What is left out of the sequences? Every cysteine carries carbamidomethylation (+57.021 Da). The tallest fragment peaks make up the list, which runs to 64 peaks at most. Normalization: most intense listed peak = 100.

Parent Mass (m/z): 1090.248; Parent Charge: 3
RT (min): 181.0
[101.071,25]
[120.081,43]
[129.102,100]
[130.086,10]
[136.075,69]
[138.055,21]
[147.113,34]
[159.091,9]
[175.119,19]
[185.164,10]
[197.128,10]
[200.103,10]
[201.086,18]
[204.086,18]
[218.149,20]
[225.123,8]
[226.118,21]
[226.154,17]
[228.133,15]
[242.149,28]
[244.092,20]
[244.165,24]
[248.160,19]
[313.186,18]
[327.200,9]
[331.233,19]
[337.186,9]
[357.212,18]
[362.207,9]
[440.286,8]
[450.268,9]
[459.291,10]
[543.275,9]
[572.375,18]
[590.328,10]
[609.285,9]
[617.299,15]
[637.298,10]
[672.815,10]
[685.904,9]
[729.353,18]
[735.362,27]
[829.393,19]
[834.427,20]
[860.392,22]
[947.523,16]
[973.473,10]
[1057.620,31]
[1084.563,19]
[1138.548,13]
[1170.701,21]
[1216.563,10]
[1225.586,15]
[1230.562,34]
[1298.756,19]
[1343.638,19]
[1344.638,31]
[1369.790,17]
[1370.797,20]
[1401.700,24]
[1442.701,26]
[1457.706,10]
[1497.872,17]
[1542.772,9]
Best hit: KLDGETTDLQDQIAELQAQIDELKLQLAK as its M+1 isotope [90%]
Mods: none; Chemical formula: C141H239N37O51; Calculated monoisotopic mass: 3266.7246 Da; Share of listed intensity explained: 43%; Cleavages seen: 18 of 28
Ion assignments:
* 101.071 = imm Q
* 129.102 = y1-H2O
* 130.086 = y1-NH3
* 147.113 = y1
* 218.149 = y2
* 313.186 = QIA internal
* 331.233 = y3
* 357.212 = b3
* 459.291 = y4
* 543.275 = b5
* 572.375 = y5
* 672.815 = b12++
* 729.353 = b13++
* 829.393 = b15++
* 860.392 = b8
* 973.473 = b9
* 1057.620 = y9
* 1170.701 = y10
* 1216.563 = b11
* 1298.756 = y11
* 1344.638 = b12
* 1369.790 = y12
* 1370.797 = y12 13C
* 1457.706 = b13
* 1497.872 = y13

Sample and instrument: The sample is from Homo sapiens. The sample: method: strong cation exchange fractionation; extract: strong cation exchange peptide fraction; fraction: SCX fraction X. Cleavage enzyme: trypsin. Fragmentation was carried out by HCD.